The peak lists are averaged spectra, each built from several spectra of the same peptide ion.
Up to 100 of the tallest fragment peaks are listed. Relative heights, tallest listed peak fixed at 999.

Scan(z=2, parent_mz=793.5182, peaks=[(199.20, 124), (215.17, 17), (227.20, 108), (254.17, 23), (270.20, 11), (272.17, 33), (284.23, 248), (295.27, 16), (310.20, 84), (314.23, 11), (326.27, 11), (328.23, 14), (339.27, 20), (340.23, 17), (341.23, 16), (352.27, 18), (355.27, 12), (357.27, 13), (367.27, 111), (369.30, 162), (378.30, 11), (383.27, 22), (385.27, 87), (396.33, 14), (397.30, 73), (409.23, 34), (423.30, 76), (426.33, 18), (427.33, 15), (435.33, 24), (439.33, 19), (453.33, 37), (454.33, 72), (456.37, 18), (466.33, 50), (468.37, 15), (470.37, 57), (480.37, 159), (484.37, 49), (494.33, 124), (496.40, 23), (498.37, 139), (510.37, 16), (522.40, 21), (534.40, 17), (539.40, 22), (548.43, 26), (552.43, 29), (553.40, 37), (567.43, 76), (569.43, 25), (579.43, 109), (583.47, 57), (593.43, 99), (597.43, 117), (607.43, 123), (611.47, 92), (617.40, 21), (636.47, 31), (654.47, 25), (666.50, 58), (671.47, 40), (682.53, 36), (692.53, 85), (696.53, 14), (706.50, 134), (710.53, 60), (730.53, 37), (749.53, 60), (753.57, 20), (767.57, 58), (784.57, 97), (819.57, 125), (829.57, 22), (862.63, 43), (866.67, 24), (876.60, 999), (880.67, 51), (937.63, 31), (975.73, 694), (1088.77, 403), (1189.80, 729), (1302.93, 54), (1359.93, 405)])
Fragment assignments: y2 +YK 310.20, y3 +L 423.30, y4 +A 494.33, y5 +L 607.43, y6 +V 706.50, y7 +L 819.57, y8 +G 876.60, y9 +V 975.73, y10 +L 1088.77, y11 +T 1189.80, y12 +L 1302.93, y13 +G 1359.93, b2 +LL 227.20, b3 +G 284.23, b4 +L 397.30, b5 +T 498.37, b6 +L 611.47, b7 +V 710.53, b8 +G 767.57, b9 +L 880.67, b5-18 480.37, b6-18 593.43, b7-18 692.53, b8-18 749.53, b9-18 862.63, a2 199.20, a4 369.30, a5 470.37, a6 583.47, a7 682.53, precursor-18^2 784.57
Top hit: LLGLTLVGLVLALYK (confidence 99%)
Mods: none; Elemental formula: C78H136N16O18; Calculated monoisotopic mass: 1585.0219 Da; Source protein: Serum paraoxonase/arylesterase 1 (Pon1, P55159); Position in protein: 4-18; Organism: Rattus norvegicus; Order taken from the database: Y14-K15

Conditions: The analysed material came from Rattus norvegicus. Fragmentation was carried out by CID. Fragment tolerance: 0.5 m/z.